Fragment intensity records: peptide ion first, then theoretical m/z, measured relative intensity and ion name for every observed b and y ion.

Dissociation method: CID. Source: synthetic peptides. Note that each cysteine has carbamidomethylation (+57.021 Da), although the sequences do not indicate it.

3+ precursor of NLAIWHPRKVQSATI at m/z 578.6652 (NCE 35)
228.134 6 b2
233.150 1 y2
299.171 5 b3
304.187 1 y3
368.200 1 b6++
391.219 1 y4
412.255 2 b4
500.301 3 y9++
519.277 1 y5
558.825 3 b9++
568.830 2 y10++
598.335 1 b5
608.359 1 b10++
661.870 21 y11++
672.388 1 b11++
718.412 29 y12++
735.394 2 b6
746.441 2 y7
751.423 3 b13++
753.931 100 y13++
801.947 7 b14++
810.473 2 y14++
832.446 1 b7
902.542 1 y8
988.548 1 b8
999.595 1 y9
1116.642 1 b9
1322.733 1 y11

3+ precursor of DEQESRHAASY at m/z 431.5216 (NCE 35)
182.081 25 y1
245.077 19 b2
269.113 11 y2
340.150 1 y3
352.677 3 y6++
373.135 2 b3
373.159 2 b6++
396.193 13 y7++
441.689 2 b7++
460.715 11 y8++
477.207 7 b8++
502.178 4 b4
512.726 27 b9++
524.744 71 y9++
548.246 23 y5
556.242 100 b10++
589.210 4 b5
589.265 4 y10++
704.347 1 y6
745.311 1 b6
791.379 1 y7
882.370 1 b7
953.407 1 b8

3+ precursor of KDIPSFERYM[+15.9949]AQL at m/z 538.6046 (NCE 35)
179.110 1 b3++
244.129 1 b2
260.160 1 y2
271.153 1 b5++
331.198 2 y3
344.687 1 b6++
357.213 1 b3
399.202 1 y6++
409.208 1 b7++
454.266 1 b4
463.724 1 y7++
478.233 1 y4
487.259 4 b8++
541.298 1 b5
568.790 3 b9++
580.774 1 y9++
629.300 1 y10++
641.296 1 y5
642.308 32 b10++
677.827 28 b11++
685.842 1 y11++
688.366 1 b6
741.856 100 b12++
797.397 1 y6
817.409 1 b7
926.440 1 y7
1136.573 1 b9
1160.541 1 y9
1257.593 1 y10
1354.646 1 b11

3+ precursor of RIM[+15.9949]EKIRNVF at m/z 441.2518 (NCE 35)
166.086 26 y1
265.155 2 y2
337.686 1 b5++
379.198 1 y3
394.228 3 b6++
417.228 10 b3
453.264 1 y7++
472.279 6 b7++
526.781 2 y8++
529.300 39 b8++
535.299 21 y4
578.835 100 b9++
583.324 2 y9++
648.383 34 y5
674.365 5 b5
776.478 2 y6
787.449 1 b6
905.520 1 y7
943.551 1 b7
1052.556 1 y8

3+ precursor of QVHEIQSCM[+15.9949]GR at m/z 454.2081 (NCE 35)
175.119 1 y1
183.100 1 b3++
190.092 1 y3++
228.134 1 b2
232.140 9 y2
247.622 1 b4++
270.107 7 y4++
304.164 12 b5++
313.623 31 y5++
365.193 2 b3
368.193 59 b6++
377.652 22 y6++
379.176 25 y3
411.709 7 b7++
434.194 7 y7++
491.724 4 b8++
494.236 4 b4
498.716 2 y8++
539.206 32 y4
565.242 2 b9++
567.245 9 y9++
593.753 1 b10++
607.320 23 b5
616.779 2 y10++
626.238 100 y5
735.378 8 b6
754.297 13 y6
822.410 1 b7
867.381 1 y7
982.441 1 b8
996.424 1 y8

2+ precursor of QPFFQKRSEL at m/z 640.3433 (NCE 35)
226.119 1 b2
261.145 1 y2
348.177 1 y3
373.187 1 b3
454.253 1 y7++
504.278 1 y4
510.275 1 b8++
520.255 1 b4
527.788 1 y8++
574.796 1 b9++
576.314 1 y9++
632.373 100 y5
648.314 1 b5
760.431 1 y6
776.409 1 b6
907.500 1 y7
932.510 1 b7
1019.542 1 b8
1054.568 1 y8
1151.621 1 y9

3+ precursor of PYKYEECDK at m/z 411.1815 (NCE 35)
147.113 11 y1
195.113 1 b3++
211.589 1 y3++
261.123 8 b2
262.140 10 y2
276.110 4 y4++
341.166 4 b5++
389.218 15 b3
422.163 9 y6++
422.170 9 y3
485.702 26 b7++
486.211 26 y7++
543.216 61 b8++
551.213 28 y4
552.282 38 b4
567.742 100 y8++
680.256 4 y5
681.324 2 b5
810.367 1 b6
843.319 15 y6
971.414 1 y7

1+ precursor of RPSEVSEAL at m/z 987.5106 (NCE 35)
332.182 1 y3
341.193 3 b3
419.214 1 y4
470.236 14 b4
518.282 1 y5
569.304 8 b5
647.325 2 y6
656.336 8 b6
734.357 1 y7
785.379 100 b7
831.409 7 y8
856.416 38 b8